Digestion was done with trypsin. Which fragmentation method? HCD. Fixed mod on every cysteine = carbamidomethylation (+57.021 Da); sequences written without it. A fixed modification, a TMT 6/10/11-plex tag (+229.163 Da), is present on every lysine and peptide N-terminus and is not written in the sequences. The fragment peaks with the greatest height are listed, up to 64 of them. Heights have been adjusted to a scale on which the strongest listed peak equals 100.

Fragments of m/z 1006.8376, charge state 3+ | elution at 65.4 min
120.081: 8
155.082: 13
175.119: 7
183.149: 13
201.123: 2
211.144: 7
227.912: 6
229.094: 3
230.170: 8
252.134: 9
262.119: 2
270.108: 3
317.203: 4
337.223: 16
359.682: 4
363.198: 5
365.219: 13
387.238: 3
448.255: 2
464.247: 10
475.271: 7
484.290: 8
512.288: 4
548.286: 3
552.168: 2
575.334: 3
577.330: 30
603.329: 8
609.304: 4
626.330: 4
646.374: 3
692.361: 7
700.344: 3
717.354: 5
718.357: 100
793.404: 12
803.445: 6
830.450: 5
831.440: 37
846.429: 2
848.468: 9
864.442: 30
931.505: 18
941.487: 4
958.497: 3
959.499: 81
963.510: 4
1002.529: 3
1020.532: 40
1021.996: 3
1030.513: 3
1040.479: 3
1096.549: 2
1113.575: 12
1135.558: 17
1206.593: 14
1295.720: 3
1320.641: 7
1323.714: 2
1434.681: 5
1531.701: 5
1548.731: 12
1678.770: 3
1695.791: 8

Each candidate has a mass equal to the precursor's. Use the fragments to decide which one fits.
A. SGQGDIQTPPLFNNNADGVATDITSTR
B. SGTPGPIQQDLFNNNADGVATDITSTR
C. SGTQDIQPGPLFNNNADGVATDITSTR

The answer is C. b and y ion matches: 18 for A, 18 for B and 24 for C.

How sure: confident
Explained peaks: 175.119 (y1+); 363.198 (y3+); 464.247 (y4+); 577.330 (y5+); 692.361 (y6+); 793.404 (y7+); 864.442 (y8+); 963.510 (y9+); 1020.532 (y10+); 1135.558 (y11+); 1206.593 (y12+); 1320.641 (y13+); 1434.681 (y14+); 1548.731 (y15+); 1695.791 (y16+); 1030.513 (y20++); 317.203 (b1+); 475.271 (b3+); 603.329 (b4+); 718.357 (b5+); 831.440 (b6+); 959.499 (b7+); 1113.575 (b9+); 1323.714 (b11+); 846.429 (y8-H2O+); 1002.529 (y10-H2O+); 1531.701 (y15-NH3+); 1678.770 (y16-NH3+); 1021.996 (y20-NH3++); 700.344 (b5-H2O+); 941.487 (b7-H2O+); 1096.549 (b9-NH3+); 575.334 (a4+); 803.445 (a6+); 931.505 (a7+); 1295.720 (a11+); 155.082 (PG internal); 183.149 (PL-CO internal); 211.144 (PL internal); 229.094 (NN internal); 252.134 (PGP internal); 262.119 (FN internal); 365.219 (PGPL internal); 512.288 (PGPLF internal); 626.330 (PGPLFN internal); 120.081 (imm(F)); 230.170 (intact tag)